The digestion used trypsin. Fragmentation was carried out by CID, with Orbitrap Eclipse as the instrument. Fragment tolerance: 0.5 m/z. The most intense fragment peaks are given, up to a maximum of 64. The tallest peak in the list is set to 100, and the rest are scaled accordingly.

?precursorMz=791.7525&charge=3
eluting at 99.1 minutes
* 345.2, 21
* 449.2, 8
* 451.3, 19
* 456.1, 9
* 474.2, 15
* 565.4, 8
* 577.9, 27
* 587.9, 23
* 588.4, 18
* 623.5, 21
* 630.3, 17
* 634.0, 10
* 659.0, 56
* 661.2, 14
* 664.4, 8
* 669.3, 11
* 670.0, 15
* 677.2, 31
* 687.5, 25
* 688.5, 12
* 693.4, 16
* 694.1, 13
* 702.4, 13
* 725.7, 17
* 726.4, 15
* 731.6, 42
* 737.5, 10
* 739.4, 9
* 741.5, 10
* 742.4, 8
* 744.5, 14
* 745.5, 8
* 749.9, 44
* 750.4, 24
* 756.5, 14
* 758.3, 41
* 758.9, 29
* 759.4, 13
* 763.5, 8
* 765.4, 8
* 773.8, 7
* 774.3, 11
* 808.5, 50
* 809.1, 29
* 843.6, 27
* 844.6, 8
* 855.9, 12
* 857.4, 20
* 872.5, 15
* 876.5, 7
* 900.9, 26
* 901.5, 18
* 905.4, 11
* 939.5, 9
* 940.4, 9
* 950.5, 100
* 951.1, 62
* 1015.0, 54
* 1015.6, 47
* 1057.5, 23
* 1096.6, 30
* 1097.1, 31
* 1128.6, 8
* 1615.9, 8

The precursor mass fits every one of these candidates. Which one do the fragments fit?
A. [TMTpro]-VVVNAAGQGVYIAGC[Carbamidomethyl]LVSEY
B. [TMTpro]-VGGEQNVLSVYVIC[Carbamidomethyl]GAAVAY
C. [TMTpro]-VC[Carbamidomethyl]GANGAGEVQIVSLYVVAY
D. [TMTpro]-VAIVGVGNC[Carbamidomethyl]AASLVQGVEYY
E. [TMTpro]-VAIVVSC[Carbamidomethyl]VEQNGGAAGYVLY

Option D. Number of matched b and y ions: 0 for A, 0 for B, 1 for C, 14 for D and 3 for E.

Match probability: 99%
Ions assigned: [(345.2, "y_2+"), (456.1, "y_3-H2O+"), (474.2, "y_3+"), (587.9, "b_9++"), (588.4, "b_3+"), (623.5, "b_10++"), (630.3, "y_5+"), (659.0, "b_11++"), (687.5, "b_4+"), (688.5, "b_4+ iso1"), (693.4, "b_12-H2O++"), (702.4, "b_12++"), (744.5, "b_5+"), (745.5, "b_5+ iso1"), (749.9, "b_13-H2O++"), (758.3, "y_6+"), (758.9, "b_13++"), (808.5, "b_14++"), (843.6, "b_6+"), (844.6, "b_6+ iso1"), (857.4, "y_7+"), (872.5, "b_15++"), (900.9, "b_16++"), (950.5, "b_17++"), (1015.0, "b_18++"), (1057.5, "y_9+"), (1096.6, "b_19++"), (1128.6, "y_10+"), (1615.9, "b_14+")]